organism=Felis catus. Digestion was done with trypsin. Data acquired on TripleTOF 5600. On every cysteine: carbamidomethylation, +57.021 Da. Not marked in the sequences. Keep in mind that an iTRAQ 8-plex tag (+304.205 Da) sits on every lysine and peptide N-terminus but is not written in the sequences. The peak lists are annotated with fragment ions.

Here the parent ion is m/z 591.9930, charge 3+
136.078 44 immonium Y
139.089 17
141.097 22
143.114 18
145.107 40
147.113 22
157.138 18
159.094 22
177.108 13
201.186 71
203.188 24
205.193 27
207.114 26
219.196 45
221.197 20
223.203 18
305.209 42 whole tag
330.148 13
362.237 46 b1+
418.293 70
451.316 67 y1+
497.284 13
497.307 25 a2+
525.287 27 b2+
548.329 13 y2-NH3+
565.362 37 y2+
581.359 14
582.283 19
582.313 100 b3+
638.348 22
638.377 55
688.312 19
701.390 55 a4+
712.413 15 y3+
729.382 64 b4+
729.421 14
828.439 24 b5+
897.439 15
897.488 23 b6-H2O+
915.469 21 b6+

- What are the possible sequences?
  GYGFVSFFNK
Confidence in the match: 0.99
Not ruled out: none

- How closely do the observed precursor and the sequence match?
  Theoretical m/z = 591.9976, thus error = -7.9 ppm.

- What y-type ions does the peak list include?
  y1, y2 and y3.